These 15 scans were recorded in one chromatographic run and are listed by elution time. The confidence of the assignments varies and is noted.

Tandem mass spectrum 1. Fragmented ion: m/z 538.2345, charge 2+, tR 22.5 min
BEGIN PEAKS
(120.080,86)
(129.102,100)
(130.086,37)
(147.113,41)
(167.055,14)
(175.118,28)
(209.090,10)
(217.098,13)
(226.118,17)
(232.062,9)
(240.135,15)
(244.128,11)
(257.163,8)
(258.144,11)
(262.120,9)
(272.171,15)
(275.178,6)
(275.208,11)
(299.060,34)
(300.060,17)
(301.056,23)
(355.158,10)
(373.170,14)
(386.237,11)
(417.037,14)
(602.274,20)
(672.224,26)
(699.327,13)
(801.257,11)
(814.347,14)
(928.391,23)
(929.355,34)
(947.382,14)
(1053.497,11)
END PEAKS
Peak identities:
y1 +K 147.113
y2 +K 275.208
y6 699.327
y7 +D 814.347
y8 +N 928.391
b2 +FN 262.120
b6 672.224
b7 +E 801.257
b8 +K 929.355
y1-18 129.102
y1-17 130.086
y3-18 386.237
int EK-18 240.135
int EK 258.144
Imm-F 120.080
Match: FNDGTDEKK plus a sodium ion in place of a proton (+21.982 Da), site not determined
Estimated probability: 90%

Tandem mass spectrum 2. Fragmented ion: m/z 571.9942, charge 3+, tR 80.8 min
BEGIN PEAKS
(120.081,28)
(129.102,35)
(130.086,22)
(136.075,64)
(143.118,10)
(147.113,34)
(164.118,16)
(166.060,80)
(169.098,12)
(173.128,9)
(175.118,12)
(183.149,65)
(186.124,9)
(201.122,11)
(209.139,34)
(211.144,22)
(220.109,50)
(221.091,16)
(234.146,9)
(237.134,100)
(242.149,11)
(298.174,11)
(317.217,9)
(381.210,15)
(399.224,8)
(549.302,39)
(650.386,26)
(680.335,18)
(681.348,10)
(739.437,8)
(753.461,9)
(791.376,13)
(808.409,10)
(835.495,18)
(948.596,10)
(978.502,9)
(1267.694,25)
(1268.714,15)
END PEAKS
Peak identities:
y1 +K 147.113
y3 +GI 317.217
y6 +GLY 650.386
y7 +K(+57.02) 835.495
y8 +I 948.596
y11 +STM 1267.694
y13^2 +PI 739.437
b2 +VH 237.134
y1-18 129.102
y1-17 130.086
a2 209.139
int PIS 298.174
int PIST 399.224
Imm-Y 136.075
Match: VHPISTMIK(+57.02)GLYGIK
Estimated probability: 75%

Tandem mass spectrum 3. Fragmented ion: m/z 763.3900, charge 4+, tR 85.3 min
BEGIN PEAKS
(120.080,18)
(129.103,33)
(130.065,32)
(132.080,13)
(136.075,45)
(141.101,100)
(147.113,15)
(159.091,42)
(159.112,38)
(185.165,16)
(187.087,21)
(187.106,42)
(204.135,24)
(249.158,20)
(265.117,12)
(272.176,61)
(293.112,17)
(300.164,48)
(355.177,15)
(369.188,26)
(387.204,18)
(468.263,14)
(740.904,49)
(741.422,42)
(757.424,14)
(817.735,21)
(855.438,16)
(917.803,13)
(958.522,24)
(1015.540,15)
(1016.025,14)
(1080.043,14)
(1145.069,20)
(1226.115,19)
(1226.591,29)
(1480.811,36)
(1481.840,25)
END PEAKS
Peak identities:
y1 +K 147.113
y2 +G 204.135
y8 757.424
y14 1480.811
y14^2 740.904
y17^2 +C(+57.02)FK 958.522
y18^2 +N(+0.98) 1016.025
y20^2 +EE 1145.069
y21^2 +Y 1226.591
y24^3 +SVI 917.803
b3 +IWS 387.204
y1-18 129.103
y2-17 187.106
b3-18 369.188
b4-18 468.263
a2 272.176
int YE-28 265.117
int YE 293.112
Imm-F 120.080
Imm-Y 136.075
Imm-W 159.091
Match: IWSVIYEEN(+0.98)C(+57.02)FKPQTIQRPLASGQGK
Estimated probability: 50%
Alternatives: IWSVIYEENC(+57.02)FKPQTIQRPLASGQGK via the M+1 peak (confidence 35%)
Species: Rattus norvegicus

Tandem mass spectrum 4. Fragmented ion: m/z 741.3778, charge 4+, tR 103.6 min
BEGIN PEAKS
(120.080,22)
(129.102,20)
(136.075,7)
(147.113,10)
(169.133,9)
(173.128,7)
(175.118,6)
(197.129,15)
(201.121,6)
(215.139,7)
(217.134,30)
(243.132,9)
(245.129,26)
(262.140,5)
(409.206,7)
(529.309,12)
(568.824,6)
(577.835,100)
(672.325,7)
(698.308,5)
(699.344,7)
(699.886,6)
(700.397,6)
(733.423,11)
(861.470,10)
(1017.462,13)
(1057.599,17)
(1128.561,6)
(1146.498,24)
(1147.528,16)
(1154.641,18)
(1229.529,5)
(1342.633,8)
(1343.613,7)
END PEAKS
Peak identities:
y1 +K 147.113
y2 +D 262.140
y3 +F 409.206
y6 +PVK 733.423
y8 +GA 861.470
y10 +PV 1057.599
y10^2 529.309
y11 +P 1154.641
y11^2 577.835
y13^2 +PF 699.886
y1-18 129.102
y11-18^2 568.824
int VP-28 169.133
int TV-28 173.128
int VP 197.129
int TV 201.121
int LT 215.139
int PF-28 217.134
int EL 243.132
int PF 245.129
Imm-F 120.080
Imm-Y 136.075
Match: GGPYEMPAFTAELTVPFPPVGAPVKFDK
Estimated probability: 90%
Mass error: -5.6 ppm | Species: Rattus norvegicus | Stretches of unproven order: G1-V15, P16-F17, P19-V20, G21-A22, P23-K25

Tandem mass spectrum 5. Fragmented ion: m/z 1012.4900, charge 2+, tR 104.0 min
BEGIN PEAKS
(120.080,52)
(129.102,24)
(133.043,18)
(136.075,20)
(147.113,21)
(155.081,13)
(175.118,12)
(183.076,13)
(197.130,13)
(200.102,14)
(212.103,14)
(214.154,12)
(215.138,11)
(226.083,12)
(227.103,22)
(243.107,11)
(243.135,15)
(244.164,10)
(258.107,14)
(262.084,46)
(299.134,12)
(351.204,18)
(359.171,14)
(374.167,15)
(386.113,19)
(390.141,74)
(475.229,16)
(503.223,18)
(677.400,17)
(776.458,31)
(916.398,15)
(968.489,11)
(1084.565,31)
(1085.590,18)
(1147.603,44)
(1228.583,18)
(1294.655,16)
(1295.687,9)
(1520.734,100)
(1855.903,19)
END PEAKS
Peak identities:
y1 +R 175.118
y11 1294.655
y13 +PE 1520.734
b2 +TC(+57.02) 262.084
b3 +Q 390.141
b4 +I 503.223
a4 475.229
int PE 227.103
int PEF 374.167
Imm-F 120.080
Imm-C(cam) 133.043
Match: TC(+57.02)QIPEFPTPVAC(+57.02)FSLR via the M+1 peak
Estimated probability: 90%
Stretches of unproven order: T1-C2, P5-E6, F7-L16

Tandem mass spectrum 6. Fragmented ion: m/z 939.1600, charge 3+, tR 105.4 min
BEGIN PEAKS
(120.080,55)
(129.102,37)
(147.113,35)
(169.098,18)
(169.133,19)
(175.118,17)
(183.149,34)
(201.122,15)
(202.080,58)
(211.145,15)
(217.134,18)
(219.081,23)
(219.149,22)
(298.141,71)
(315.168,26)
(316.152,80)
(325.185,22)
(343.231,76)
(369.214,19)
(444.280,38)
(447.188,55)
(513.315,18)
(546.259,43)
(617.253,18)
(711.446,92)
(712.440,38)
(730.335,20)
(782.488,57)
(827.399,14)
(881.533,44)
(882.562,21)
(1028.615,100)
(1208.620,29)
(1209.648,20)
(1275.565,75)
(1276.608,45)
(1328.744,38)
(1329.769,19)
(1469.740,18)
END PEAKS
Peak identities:
y1 +K 147.113
y3 +PV 343.231
y4 +T 444.280
y7 +PAV 711.446
y8 +A 782.488
y9 +V 881.533
y10 +F 1028.615
y13 +NSV 1328.744
b3 +DSL 316.152
b4 +M 447.188
b5 +V 546.259
b12 1275.565
y1-18 129.102
b3-18 298.141
int AP 169.098
int PI-28 183.149
int SL 201.122
int NS 202.080
int PI 211.145
int INS 315.168
int NPI 325.185
int PAVT 369.214
Imm-F 120.080
Match: DSLMVLSDKN(+0.98)GNPINSVFVAPAVTPVK via the M+2 peak
Estimated probability: 70%
Alternatives: DSLMVLSDKNGN(+0.98)PINSVFVAPAVTPVK via the M+2 peak (confidence 10%)
Species: Rattus norvegicus

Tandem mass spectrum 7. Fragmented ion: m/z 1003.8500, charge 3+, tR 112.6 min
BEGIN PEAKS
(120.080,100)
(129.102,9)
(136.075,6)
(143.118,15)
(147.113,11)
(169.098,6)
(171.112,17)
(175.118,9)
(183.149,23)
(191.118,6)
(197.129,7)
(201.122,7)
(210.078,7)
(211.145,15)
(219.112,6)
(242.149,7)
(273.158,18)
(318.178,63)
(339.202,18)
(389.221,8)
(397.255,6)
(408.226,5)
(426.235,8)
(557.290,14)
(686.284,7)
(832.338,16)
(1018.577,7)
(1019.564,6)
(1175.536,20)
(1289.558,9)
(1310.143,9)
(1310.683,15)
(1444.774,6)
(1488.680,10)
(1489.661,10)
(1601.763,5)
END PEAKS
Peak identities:
y1 +K 147.113
y3 +HL 397.255
y4 +C(+57.02) 557.290
y6 +C(+57.02)D 832.338
y9 +PFV 1175.536
y10 +N 1289.558
y12 +AQ 1488.680
y13 +L 1601.763
y22^2 1310.143
b2 +GL 171.112
b3 +F 318.178
b4 +A 389.221
y1-18 129.102
a2 143.118
int AP 169.098
int PL-28 183.149
int FA-28 191.118
int SI 201.122
int PL 211.145
int FA 219.112
int LQ 242.149
int PLQ 339.202
int PLQS 426.235
Imm-F 120.080
Match: GLFAPLQSIQTLHLAQNPFVC(+57.02)DC(+57.02)HLK via the M+2 peak
Estimated probability: 90%
Species: Rattus norvegicus | Stretches of unproven order: G1-L2, P5-H13, A15-Q16, P18-V20, C21-D22, H24-L25

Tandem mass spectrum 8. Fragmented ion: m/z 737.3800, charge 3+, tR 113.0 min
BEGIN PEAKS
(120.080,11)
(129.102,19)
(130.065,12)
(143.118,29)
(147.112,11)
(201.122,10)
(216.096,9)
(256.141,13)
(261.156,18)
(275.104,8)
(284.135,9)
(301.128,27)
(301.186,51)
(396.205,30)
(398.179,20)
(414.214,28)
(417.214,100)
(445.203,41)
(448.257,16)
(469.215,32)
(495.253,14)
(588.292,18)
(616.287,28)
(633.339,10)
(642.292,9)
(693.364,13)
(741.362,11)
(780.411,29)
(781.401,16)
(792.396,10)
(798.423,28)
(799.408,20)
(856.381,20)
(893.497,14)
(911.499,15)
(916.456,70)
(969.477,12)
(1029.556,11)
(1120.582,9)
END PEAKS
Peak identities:
y1 +K 147.112
y2 +N 261.156
y4 +AY 495.253
y5 +M(+15.99) 642.292
y6 +V 741.362
y7 +D 856.381
y8 +L 969.477
b2 +HY 301.128
b3 +L 414.214
b4^2 +P 256.141
b7 +LSS 798.423
b8 +I 911.499
y1-18 129.102
b3-18 396.205
b6-18 693.364
b7-18 780.411
b8-18 893.497
Match: HYLPLSSILNTLDVM(+15.99)AYNK via the M+2 peak
Estimated probability: 60%
Alternatives: HYLPLSSILN(+0.98)TLDVM(+15.99)AYNK via the M+1 peak (confidence 35%)
Species: Rattus norvegicus

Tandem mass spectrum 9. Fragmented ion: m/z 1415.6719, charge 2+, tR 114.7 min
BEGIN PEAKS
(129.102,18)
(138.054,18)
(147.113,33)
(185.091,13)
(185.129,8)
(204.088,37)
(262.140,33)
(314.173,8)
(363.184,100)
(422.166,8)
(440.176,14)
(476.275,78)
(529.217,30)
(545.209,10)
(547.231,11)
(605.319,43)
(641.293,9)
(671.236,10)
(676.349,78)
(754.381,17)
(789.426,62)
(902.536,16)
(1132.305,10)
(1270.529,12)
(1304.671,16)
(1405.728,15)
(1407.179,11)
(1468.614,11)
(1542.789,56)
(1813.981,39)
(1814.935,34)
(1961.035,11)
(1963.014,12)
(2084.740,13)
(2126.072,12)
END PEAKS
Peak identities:
y1 +K 147.113
y2 +D 262.140
y3 +T 363.184
y4 +I 476.275
y5 +E 605.319
y6 +A 676.349
y7 +L 789.426
y8 +I 902.536
y12 1304.671
y13 +T 1405.728
y14 +H 1542.789
y17 +GTI 1813.981
y18 +F 1961.035
b6 547.231
y1-18 129.102
b6-18 529.217
b12-18 1270.529
parent-17^2 1407.179
int LA 185.129
int LAE 314.173
Match: N(+0.98)GTTTAC(+57.02)YFGTIHTDSSLILAEITDK
Estimated probability: 90%
Mass error: -3.0 ppm | Species: Rattus norvegicus | Stretches of unproven order: N1-A6, C7-Y8, G10-I12, D15-L18

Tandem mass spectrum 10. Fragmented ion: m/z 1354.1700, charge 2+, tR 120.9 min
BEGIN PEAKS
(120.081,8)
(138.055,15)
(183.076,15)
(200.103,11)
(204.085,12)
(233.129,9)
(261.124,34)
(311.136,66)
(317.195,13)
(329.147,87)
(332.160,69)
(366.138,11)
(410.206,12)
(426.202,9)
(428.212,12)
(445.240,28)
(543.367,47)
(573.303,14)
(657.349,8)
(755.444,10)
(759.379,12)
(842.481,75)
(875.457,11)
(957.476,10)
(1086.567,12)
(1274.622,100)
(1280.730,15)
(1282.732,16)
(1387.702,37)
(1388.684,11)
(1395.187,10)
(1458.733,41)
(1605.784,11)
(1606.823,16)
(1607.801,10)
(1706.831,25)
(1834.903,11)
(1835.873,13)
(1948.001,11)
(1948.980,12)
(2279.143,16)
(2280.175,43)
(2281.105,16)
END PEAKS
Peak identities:
y3 +AAR 317.195
y5 +LL 543.367
y7 +PD 755.444
y8 +S 842.481
y12 1274.622
y13 +I 1387.702
y14 +A 1458.733
y15 +F 1605.784
y16 +T 1706.831
y17 +Q 1834.903
y18 +L 1948.001
y21 +PYA 2279.143
b3 +EAQ 329.147
b4 +V 428.212
b7 +PYA 759.379
b2-18 183.076
b3-18 311.136
b4-18 410.206
int AQ 200.103
int PY-28 233.129
int PY 261.124
int PYA 332.160
int PYALQ 573.303
Imm-F 120.081
Match: EAQVPYALQTFAIGMEDSPDLLAAR via the M+1 peak
Estimated probability: 98%
Species: Rattus norvegicus | Stretches of unproven order: E1-Q3, P5-A7, G14-D17, P19-D20, A23-R25

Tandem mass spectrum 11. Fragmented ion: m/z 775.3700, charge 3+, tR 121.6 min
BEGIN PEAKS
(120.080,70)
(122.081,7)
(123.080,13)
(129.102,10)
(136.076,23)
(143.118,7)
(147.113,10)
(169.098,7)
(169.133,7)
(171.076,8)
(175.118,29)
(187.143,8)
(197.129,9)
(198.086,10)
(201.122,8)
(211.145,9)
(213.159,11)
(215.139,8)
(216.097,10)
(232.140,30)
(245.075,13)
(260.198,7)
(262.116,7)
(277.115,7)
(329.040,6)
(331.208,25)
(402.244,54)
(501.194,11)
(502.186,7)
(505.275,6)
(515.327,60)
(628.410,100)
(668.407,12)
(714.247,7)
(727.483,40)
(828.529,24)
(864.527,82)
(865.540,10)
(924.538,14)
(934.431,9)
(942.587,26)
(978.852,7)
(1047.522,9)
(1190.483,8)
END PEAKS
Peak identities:
y1 +R 175.118
y2 +G 232.140
y3 +V 331.208
y4 +A 402.244
y5 +L 515.327
y6 +L 628.410
y7 +V 727.483
y8 +T 828.529
b2-18 171.076
b5-18 501.194
int TI-28 187.143
int TI-18 197.129
int TN-18 198.086
int TV 201.122
int VL 213.159
int TI 215.139
int TN 216.097
int ED 245.075
int FN 262.116
int EF 277.115
Imm-F 120.080
Match: STNSEETIEDEFNTVLLAVGR
Estimated probability: 90%
Mass error: -12.8 ppm | Species: Rattus norvegicus | Stretches of unproven order: S1-N13

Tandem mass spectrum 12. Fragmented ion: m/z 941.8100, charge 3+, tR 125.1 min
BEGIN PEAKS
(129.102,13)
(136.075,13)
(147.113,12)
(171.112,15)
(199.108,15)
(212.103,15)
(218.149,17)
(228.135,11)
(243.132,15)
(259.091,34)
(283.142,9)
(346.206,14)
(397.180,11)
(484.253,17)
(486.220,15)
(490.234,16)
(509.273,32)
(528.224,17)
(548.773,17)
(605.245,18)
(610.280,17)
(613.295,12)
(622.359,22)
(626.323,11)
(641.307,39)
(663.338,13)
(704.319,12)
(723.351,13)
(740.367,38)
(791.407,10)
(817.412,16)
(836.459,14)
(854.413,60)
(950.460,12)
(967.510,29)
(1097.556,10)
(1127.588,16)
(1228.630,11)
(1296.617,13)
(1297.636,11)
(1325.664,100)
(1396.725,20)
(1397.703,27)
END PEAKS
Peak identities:
y1 +K 147.113
y2 +A 218.149
y3 +Q 346.206
y4 +Y 509.273
y5 +L 622.359
y7 +DV 836.459
y9 +YQ 1127.588
y10 +T 1228.630
b2 +NP 212.103
b4 +NA 397.180
b5 +M 528.224
b6 +L 641.307
b7 +V 740.367
b8 +N 854.413
b9 +L 967.510
b12 +EEA 1296.617
y1-18 129.102
b7-17 723.351
b9-17 950.460
int NL 228.135
int LE 243.132
int EE 259.091
int PNA 283.142
int NLEE 486.220
Imm-Y 136.075
Match: NPNAMLVNLEEALAP(+15.99)TYQDVLYQAK via the M+2 peak
Estimated probability: 99%
Species: Rattus norvegicus | Stretches of unproven order: N1-P2, N3-A4, E10-A12, L13-P15, Y17-Q18, D19-V20

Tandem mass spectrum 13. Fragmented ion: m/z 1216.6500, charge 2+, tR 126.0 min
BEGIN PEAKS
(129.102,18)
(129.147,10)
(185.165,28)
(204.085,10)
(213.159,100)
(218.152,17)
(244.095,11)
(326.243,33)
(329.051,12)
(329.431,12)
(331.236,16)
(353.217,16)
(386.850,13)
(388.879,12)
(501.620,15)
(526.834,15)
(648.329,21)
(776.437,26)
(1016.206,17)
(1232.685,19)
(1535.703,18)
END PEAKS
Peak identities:
y2 +AK 218.152
y3 +I 331.236
y6 +GEM 648.329
y7 +K 776.437
b2 +VL 213.159
b3 +L 326.243
y1-18 129.102
a2 185.165
Match: VLLASVEEATWNLLDKGEMIAK via the M+2 peak
Estimated probability: 85%
Species: Rattus norvegicus | Stretches of unproven order: V1-L2, A4-D15, G17-M19, A21-K22

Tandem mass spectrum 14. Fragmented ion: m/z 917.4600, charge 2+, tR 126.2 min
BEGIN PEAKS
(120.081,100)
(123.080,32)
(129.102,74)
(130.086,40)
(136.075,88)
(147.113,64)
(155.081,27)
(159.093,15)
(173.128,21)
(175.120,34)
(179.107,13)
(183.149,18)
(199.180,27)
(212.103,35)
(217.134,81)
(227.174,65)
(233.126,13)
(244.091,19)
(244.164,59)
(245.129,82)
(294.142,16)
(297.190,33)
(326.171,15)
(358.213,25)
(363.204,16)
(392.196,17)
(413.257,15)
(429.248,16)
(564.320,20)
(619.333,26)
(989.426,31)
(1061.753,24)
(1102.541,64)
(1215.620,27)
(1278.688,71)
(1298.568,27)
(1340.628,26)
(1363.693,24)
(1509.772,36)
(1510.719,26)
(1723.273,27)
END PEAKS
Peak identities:
y1 +K 147.113
y8 989.426
y9 +L 1102.541
y10 +I 1215.620
y12 +FF 1509.772
b2 +GP 155.081
b3 +G 212.103
b6 +LFF 619.333
b12 1340.628
y1-18 129.102
y1-17 130.086
Imm-F 120.081
Match: GPGLFFILPC(+57.02)TDSFIK, carrying a sodium ion in place of a proton (+21.982 Da) at an undetermined site
Estimated probability: 90%

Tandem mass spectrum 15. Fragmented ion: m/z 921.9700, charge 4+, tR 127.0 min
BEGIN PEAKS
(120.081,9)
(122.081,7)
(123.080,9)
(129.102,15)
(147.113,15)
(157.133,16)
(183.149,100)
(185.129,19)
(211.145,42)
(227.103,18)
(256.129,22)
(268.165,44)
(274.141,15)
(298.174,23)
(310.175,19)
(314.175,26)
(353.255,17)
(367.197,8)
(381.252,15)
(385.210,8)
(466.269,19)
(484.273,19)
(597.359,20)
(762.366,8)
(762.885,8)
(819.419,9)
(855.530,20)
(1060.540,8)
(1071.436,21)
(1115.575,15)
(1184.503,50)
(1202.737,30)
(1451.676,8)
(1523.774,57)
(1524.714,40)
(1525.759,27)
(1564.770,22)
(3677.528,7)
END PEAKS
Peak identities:
y1 +K 147.113
y12 1523.774
y12^2 762.366
y18^2 1060.540
b10 1071.436
b11 +L 1184.503
b14 +PIG 1451.676
b15 +L 1564.770
y1-18 129.102
int SSV-18 256.129
int GLP 268.165
int SSV 274.141
int PLS 298.174
int PLSS 385.210
int PLSSV 484.273
int PLSSVI 597.359
Imm-F 120.081
Match: GDEEPYHSVGLPIGLPLSSVIPYTHFDVQFLEK via the M+1 peak
Estimated probability: 60%

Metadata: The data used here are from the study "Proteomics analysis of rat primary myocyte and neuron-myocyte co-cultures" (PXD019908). Sample organism: Rattus norvegicus. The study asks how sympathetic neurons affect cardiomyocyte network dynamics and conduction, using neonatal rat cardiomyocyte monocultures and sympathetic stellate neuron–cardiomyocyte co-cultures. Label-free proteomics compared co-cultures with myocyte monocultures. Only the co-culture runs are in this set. Cell lysates run briefly into SDS-PAGE, in-gel reduction, alkylation and trypsin digestion; nanoLC on 50 cm C18 column with 2 h gradient, Q Exactive label-free DDA. Digestion enzyme: trypsin. Instrument = Q Exactive.